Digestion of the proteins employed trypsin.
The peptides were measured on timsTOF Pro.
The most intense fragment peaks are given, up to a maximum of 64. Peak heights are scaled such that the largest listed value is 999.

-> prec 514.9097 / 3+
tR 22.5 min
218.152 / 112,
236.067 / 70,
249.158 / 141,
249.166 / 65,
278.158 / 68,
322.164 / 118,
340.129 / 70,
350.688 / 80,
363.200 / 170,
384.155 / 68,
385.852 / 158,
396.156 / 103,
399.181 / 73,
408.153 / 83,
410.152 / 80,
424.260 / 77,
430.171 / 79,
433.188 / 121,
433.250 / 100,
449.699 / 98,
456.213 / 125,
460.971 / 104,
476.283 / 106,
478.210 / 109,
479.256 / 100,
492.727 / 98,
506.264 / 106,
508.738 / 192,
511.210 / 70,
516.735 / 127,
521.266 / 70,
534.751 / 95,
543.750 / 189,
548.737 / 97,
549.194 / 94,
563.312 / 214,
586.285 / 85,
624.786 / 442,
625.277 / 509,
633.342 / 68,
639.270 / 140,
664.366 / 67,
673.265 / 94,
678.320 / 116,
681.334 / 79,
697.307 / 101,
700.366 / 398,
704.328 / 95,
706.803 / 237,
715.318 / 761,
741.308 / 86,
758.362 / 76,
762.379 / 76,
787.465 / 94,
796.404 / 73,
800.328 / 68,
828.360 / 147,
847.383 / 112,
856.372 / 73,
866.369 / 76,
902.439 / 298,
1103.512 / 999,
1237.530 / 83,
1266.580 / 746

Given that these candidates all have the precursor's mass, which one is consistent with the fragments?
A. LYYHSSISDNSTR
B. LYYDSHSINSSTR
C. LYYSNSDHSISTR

Result: C, LYYSNSDHSISTR. Counting the matched b and y ions gives 4 for A, 5 for B and 10 for C.

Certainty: confident
Peak assignments: y10+ = 1103.512, y12++ = 715.318, y11+ = 1266.580, b11-H2O++ = 625.277, y11-H2O++ = 624.786, y6+ = 700.366, y8+ = 902.439, y12-NH3++ = 706.803, y5+ = 563.312, y9++ = 508.738, y10-NH3++ = 543.750, y3+ = 363.200, a2+ = 249.158, y4+ = 476.283, y6++ = 350.688